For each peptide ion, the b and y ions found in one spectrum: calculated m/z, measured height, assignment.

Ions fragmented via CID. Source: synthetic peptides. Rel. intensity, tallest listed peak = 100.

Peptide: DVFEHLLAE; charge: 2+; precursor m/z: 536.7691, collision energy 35
215.103 (7) = b(2)
219.098 (41) = y(2)
332.182 (3) = y(3)
362.171 (2) = b(3)
427.724 (2) = b(7)++
429.721 (12) = y(7)++
445.266 (2) = y(4)
463.243 (18) = b(8)++
491.214 (1) = b(4)
582.325 (2) = y(5)
628.273 (2) = b(5)
711.367 (4) = y(6)
741.357 (6) = b(6)
854.441 (100) = b(7)
858.436 (28) = y(7)
925.478 (60) = b(8)

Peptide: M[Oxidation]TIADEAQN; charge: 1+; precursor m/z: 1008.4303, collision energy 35
362.174 (7) = b(3)
433.212 (9) = b(4)
461.199 (2) = y(4)
548.238 (20) = b(5)
576.226 (8) = y(5)
647.263 (21) = y(6)
677.281 (42) = b(6)
748.318 (63) = b(7)
760.347 (14) = y(7)
861.395 (1) = y(8)
876.377 (100) = b(8)

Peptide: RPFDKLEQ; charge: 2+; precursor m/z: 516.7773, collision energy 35
147.076 (8) = y(1)
254.161 (17) = b(2)
258.632 (5) = b(4)++
276.119 (8) = y(2)
322.679 (2) = b(5)++
379.221 (9) = b(6)++
389.203 (7) = y(3)
390.200 (2) = y(6)++
401.230 (12) = b(3)
438.727 (6) = y(7)++
443.743 (73) = b(7)++
632.325 (6) = y(5)
644.352 (35) = b(5)
757.436 (61) = b(6)
779.393 (4) = y(6)
876.446 (17) = y(7)
886.478 (100) = b(7)

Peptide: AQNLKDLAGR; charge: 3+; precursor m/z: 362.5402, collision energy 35
152.092 (2) = y(3)++
175.119 (2) = y(1)
200.103 (31) = b(2)
208.634 (7) = y(4)++
232.140 (34) = y(2)
266.148 (4) = y(5)++
278.166 (19) = b(5)++
303.178 (95) = y(3)
314.146 (4) = b(3)
330.195 (4) = y(6)++
335.680 (19) = b(6)++
386.737 (1) = y(7)++
392.222 (59) = b(7)++
416.262 (12) = y(4)
427.230 (1) = b(4)
427.740 (28) = b(8)++
443.759 (100) = y(8)++
456.251 (3) = b(9)++
507.788 (3) = y(9)++
531.289 (18) = y(5)
555.325 (5) = b(5)
670.352 (6) = b(6)

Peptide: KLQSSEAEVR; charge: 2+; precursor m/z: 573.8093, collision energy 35
175.119 (7) = y(1)
242.186 (14) = b(2)
274.187 (92) = y(2)
370.245 (9) = b(3)
403.230 (7) = y(3)
437.219 (1) = b(8)++
453.220 (3) = y(8)++
457.277 (5) = b(4)
474.267 (29) = y(4)
509.762 (8) = y(9)++
544.309 (4) = b(5)
603.310 (16) = y(5)
673.352 (13) = b(6)
690.342 (26) = y(6)
744.389 (3) = b(7)
777.374 (87) = y(7)
873.431 (65) = b(8)
905.432 (100) = y(8)
972.500 (9) = b(9)
1018.516 (69) = y(9)

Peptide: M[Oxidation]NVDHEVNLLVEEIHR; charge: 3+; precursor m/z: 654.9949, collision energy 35
262.086 (4) = b(2)
312.178 (10) = y(2)
342.177 (3) = y(5)++
361.154 (5) = b(3)
391.711 (14) = y(6)++
421.179 (1) = b(7)++
425.262 (16) = y(3)
448.253 (8) = y(7)++
476.181 (4) = b(4)
478.201 (18) = b(8)++
504.795 (3) = y(8)++
534.743 (42) = b(9)++
554.305 (32) = y(4)
561.817 (4) = y(9)++
591.285 (29) = b(10)++
611.351 (3) = y(10)++
613.240 (2) = b(5)
640.819 (8) = b(11)++
675.872 (2) = y(11)++
683.347 (82) = y(5)
705.340 (7) = b(12)++
742.282 (3) = b(6)
744.402 (12) = y(12)++
769.861 (6) = b(13)++
782.416 (100) = y(6)
801.915 (24) = y(13)++
826.403 (2) = b(14)++
841.351 (8) = b(7)
851.450 (15) = y(14)++
894.933 (10) = b(15)++
895.500 (38) = y(7)
908.471 (4) = y(15)++
955.394 (20) = b(8)
1008.584 (2) = y(8)
1068.478 (26) = b(9)
1122.627 (2) = y(9)
1181.562 (13) = b(10)
1280.630 (3) = b(11)

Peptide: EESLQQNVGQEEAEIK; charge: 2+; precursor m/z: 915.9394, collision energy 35
389.239 (4) = y(3)
459.209 (2) = b(4)
460.277 (8) = y(4)
501.759 (1) = y(9)++
587.267 (5) = b(5)
589.319 (10) = y(5)
715.326 (7) = b(6)
718.362 (17) = y(6)
743.381 (8) = y(13)++
786.897 (22) = y(14)++
829.369 (7) = b(7)
846.420 (10) = y(7)
851.418 (4) = y(15)++
903.442 (100) = y(8)
928.437 (8) = b(8)
985.458 (3) = b(9)
1002.510 (26) = y(9)
1113.517 (4) = b(10)
1116.553 (40) = y(10)
1242.560 (4) = b(11)
1244.612 (31) = y(11)
1371.602 (4) = b(12)
1372.670 (15) = y(12)
1442.639 (6) = b(13)
1485.754 (2) = y(13)
1571.682 (7) = b(14)
1572.786 (4) = y(14)
1684.766 (6) = b(15)

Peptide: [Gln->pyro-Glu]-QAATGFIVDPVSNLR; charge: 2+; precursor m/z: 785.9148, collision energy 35
288.203 (2) = y(2)
355.161 (2) = b(4)
402.246 (3) = y(3)
412.183 (9) = b(5)
489.278 (17) = y(4)
559.251 (35) = b(6)
580.327 (1) = y(10)++
588.346 (1) = y(5)
608.838 (3) = y(11)++
659.362 (7) = y(12)++
672.335 (55) = b(7)
685.399 (39) = y(6)
694.880 (4) = y(13)++
730.399 (1) = y(14)++
771.404 (65) = b(8)
800.426 (100) = y(7)
886.430 (9) = b(9)
899.495 (55) = y(8)
983.483 (1) = b(10)
1012.579 (44) = y(9)
1082.552 (8) = b(11)
1159.647 (3) = y(10)
1169.584 (2) = b(12)
1216.668 (3) = y(11)
1396.711 (5) = b(14)

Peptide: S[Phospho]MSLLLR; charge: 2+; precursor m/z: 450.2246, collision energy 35
175.119 (1) = y(1)
288.203 (3) = y(2)
299.046 (2) = b(2)
386.078 (2) = b(3)
401.287 (100) = y(3)
499.162 (1) = b(4)
514.371 (2) = y(4)
601.403 (3) = y(5)
612.246 (2) = b(5)

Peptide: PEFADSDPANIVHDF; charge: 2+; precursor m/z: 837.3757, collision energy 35
374.171 (8) = b(3)
418.172 (19) = y(3)
445.208 (7) = b(4)
514.246 (3) = y(9)++
517.241 (12) = y(4)
560.235 (27) = b(5)
615.275 (1) = y(11)++
630.325 (10) = y(5)
647.267 (5) = b(6)
650.794 (2) = y(12)++
697.323 (22) = b(13)++
724.328 (5) = y(13)++
744.367 (17) = y(6)
754.836 (31) = b(14)++
762.294 (75) = b(7)
788.849 (2) = y(14)++
815.405 (5) = y(7)
912.457 (100) = y(8)
930.384 (7) = b(9)
1027.484 (17) = y(9)
1044.427 (7) = b(10)
1114.516 (29) = y(10)
1157.511 (16) = b(11)
1229.543 (20) = y(11)
1256.579 (21) = b(12)
1300.580 (13) = y(12)
1447.649 (18) = y(13)
1576.691 (1) = y(14)